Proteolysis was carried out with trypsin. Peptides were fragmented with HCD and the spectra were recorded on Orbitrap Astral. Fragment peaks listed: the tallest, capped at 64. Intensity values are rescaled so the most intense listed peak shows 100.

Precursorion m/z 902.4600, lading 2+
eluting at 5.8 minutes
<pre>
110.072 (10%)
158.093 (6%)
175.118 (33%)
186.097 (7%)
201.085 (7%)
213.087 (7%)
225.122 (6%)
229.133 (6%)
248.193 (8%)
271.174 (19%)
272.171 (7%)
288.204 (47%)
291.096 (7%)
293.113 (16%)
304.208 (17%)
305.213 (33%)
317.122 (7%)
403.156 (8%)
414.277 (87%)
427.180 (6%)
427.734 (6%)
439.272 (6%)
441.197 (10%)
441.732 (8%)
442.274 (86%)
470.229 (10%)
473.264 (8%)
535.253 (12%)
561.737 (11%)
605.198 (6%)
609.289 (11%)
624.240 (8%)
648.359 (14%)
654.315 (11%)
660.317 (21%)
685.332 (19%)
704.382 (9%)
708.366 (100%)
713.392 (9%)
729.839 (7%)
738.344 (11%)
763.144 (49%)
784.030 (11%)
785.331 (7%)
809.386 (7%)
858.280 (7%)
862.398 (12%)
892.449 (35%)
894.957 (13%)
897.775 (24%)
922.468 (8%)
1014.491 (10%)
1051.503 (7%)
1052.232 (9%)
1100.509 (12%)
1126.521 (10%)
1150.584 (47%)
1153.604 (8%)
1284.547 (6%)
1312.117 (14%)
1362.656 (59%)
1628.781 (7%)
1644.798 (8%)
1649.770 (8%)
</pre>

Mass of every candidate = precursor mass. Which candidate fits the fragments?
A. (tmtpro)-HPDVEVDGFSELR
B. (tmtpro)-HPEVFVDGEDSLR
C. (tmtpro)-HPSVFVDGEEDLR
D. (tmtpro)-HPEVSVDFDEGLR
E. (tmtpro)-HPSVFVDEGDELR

A = (tmtpro)-HPDVEVDGFSELR. A count of matched b and y ions gives 8 for A, 4 for B, 4 for C, 4 for D and 4 for E.

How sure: 99%
Matched peaks: [(175.12, "y1"), (288.20, "y2"), (708.37, "y6"), (922.47, "y8"), (1051.50, "y9"), (1150.58, "y10"), (1362.66, "y12"), (442.27, "b1"), (158.09, "y1-NH3"), (271.17, "y2-NH3"), (685.33, "b10-H2O(2+)"), (414.28, "a1"), (213.09, "internal PD"), (441.20, "internal PDVE"), (110.07, "H immonium"), (305.21, "cleaved tag")]